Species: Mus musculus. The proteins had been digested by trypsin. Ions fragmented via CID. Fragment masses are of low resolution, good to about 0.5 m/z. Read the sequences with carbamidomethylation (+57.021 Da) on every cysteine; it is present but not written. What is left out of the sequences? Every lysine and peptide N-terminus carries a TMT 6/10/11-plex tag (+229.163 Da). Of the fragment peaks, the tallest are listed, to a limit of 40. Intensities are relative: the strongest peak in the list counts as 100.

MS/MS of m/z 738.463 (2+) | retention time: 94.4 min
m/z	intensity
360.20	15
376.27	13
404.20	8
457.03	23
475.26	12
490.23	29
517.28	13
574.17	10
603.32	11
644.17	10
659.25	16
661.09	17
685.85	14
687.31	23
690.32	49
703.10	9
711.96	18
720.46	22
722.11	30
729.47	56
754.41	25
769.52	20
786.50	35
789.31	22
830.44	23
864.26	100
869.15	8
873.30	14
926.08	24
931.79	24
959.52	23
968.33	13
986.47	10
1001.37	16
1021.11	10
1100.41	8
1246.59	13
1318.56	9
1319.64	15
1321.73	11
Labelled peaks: 376.27 y(1) +K | 490.23 y(3) +GG | 603.32 y(4) +L | 690.32 y(5) +S | 789.31 y(6) +V | 959.52 y(8) +GL | 404.20 b(2) +SS | 517.28 b(3) +L | 574.17 b(4) +G | 687.31 b(5) +L | 786.50 b(6) +V | 873.30 b(7) +S | 986.47 b(8) +L | 1100.41 b(10) +GG | 729.47 parent-H2O++
Best match: SSLGLVSLGGK
Conf.: almost certain, 99%
Next best: none in contention
Modified residues: only the fixed ones; Chemical formula: C60[13C]8H120N14[15N]2O19; Theoretical neutral mass: 1474.9125 Da; Precursor neutral mass: 1474.911 Da; Cleavage: one end was not made by the enzyme; Residues whose order the peaks leave open: S1-S2